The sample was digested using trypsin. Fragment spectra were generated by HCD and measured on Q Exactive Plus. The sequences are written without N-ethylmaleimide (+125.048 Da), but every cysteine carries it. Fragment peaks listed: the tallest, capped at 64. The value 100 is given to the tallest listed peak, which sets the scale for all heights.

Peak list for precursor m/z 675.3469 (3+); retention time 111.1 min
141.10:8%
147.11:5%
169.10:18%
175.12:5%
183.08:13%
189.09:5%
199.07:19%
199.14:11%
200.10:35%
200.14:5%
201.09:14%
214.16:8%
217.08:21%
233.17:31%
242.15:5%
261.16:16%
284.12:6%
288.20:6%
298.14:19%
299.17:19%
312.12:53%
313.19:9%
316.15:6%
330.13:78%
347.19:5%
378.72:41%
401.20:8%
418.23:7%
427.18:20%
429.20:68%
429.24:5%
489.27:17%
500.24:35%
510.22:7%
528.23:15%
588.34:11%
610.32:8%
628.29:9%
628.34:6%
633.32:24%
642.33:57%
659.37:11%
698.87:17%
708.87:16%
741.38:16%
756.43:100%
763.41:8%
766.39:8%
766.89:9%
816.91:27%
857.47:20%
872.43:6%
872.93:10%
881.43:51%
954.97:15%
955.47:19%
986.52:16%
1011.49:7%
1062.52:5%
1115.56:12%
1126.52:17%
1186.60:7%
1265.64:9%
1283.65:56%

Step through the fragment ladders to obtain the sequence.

Precursor (3+) at m/z 675.3469: neutral mass 2023.019 Da.

y series (read from the C-terminus; start 19.018, water plus a proton):
y1 147.11: +128.09 = K
y3 347.19: +200.08 = a mass that would fit A + E
y4 418.23: +71.04 = A
y5 489.27: +71.04 = A
y6 588.34: +99.07 = V
y7 659.37: +71.03 = A
y8 756.43: +97.06 = P
y9 857.47: +101.04 = T
y10 986.52: +129.05 = E
y11 1115.56: +129.04 = E
y12 1186.60: +71.04 = A
y13 1283.65: +97.05 = P
Step from the last y ion to MH+: 740.38 = a stretch of undetermined residues

Here is the b series, read from the N-terminus and starting from a proton (1.007):
b2 201.09: +200.08 = a mass that would fit A + E
b3 330.13: +129.04 = E
b4 429.20: +99.07 = V
b5 500.24: +71.04 = A
b7 741.38: +241.14 = a mass that would fit L/I + Q

Combined: <200.08>EVA<241.14>PAEETPAVAA<200.08>K. These steps give only the mass of each gap.

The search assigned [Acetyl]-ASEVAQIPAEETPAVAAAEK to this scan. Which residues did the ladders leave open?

- [Acetyl]-AS: calculated 200.080, observed 200.08
- QI: calculated 241.143, observed 241.14
- AE: calculated 200.080, observed 200.08
Whole peptide: calculated 2023.011 Da, measured 2023.019.

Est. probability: 0.99
Explained peaks:
int. PA-CO: 141.10
y1: 147.11
int. PA: 169.10
b2-H2O: 183.08
int. SE-CO: 189.09
int. SE-H2O: 199.07
int. AQ: 200.10
b2: 201.09
int. QI-CO: 214.16
int. SE: 217.08
int. QI: 242.15
int. PAE: 298.14
int. VAQ: 299.17
b3-H2O: 312.12
int. AQI: 313.19
int. SEV: 316.15
b3: 330.13
y3: 347.19
y8++: 378.72
y4-NH3: 401.20
y4: 418.23
int. PAEE: 427.18
b4: 429.20
y9++: 429.24
y5: 489.27
b5: 500.24
int. PAEET: 528.23
y6: 588.34
y13-H2O++: 633.32
y13++: 642.33
y7: 659.37
y14++: 698.87
b7: 741.38
y8: 756.43
y9: 857.47
y10: 986.52
y11: 1115.56
y12: 1186.60
y13-H2O: 1265.64
y13: 1283.65